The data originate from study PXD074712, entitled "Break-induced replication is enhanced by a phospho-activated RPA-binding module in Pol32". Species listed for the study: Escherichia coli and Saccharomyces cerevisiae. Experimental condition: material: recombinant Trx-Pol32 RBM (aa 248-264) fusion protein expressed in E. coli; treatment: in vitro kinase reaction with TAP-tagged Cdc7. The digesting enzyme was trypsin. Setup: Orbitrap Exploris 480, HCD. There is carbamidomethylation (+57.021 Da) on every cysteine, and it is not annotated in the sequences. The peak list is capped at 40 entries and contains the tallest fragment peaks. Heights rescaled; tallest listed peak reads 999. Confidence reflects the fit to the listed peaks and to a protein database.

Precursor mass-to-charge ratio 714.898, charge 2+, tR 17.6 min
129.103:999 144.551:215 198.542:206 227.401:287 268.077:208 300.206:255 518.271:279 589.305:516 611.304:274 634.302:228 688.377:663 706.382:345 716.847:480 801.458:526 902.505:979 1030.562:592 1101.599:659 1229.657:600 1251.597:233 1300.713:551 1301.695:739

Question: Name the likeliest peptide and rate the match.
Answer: KAGAAQTIVASQQR
Assignment confidence: near certain

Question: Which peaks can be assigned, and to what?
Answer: 902.505 [y8], 688.377 [y6], 1101.599 [y10], 1229.657 [y12], 1030.562 [y9], 801.458 [y7], 589.305 [y5], 706.382 [p-NH3++], 518.271 [y4]